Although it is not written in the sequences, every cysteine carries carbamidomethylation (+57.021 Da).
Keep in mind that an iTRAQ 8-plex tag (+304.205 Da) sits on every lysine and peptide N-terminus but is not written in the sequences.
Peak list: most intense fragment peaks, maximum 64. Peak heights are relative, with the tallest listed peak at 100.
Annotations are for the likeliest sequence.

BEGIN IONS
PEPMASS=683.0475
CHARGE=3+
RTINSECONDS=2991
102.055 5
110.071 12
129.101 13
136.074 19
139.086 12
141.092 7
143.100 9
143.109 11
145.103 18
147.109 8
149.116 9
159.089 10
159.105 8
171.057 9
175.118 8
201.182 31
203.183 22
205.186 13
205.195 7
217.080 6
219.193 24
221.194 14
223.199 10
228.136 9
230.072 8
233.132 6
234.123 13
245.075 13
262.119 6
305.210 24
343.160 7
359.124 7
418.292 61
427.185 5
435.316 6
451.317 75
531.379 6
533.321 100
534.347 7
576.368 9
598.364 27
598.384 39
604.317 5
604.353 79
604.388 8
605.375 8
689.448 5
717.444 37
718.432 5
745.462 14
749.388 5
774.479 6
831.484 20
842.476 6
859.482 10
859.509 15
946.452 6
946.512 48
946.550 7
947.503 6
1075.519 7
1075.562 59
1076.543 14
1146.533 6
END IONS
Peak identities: 451.317 (y1 +K), 598.384 (y2 +F), 745.462 (y3 +F), 418.292 (b1 +L), 533.321 (b2 +D), 604.353 (b3 +A), 717.444 (b4 +L), 831.484 (b5 +N), 946.512 (b6 +D), 1075.562 (b7 +E), 842.476 (y4-NH3), 749.388 (y10-NH3++), 576.368 (a3), 689.448 (a4), 217.080 (internal DE-CO), 228.136 (internal LN), 234.123 (internal NF-CO), 245.075 (internal DE), 262.119 (internal NF), 343.160 (internal LND), 102.055 (imm(E)), 305.210 (cleaved tag)
Call: LDALNDEINFFK
Chance of being right: 99%
PTMs: only the fixed ones; Molecular formula: C80[13C]14H147N21[15N]2O27; Share of listed intensity explained: 59%; Cleavages seen: 10 of 11; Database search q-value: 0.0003

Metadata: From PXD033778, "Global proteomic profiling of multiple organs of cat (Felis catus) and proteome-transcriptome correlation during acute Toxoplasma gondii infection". Origin (species): Felis catus. Experimental condition: time: 7 days post-infection. The protease here was trypsin. Analysis was carried out on TripleTOF 5600.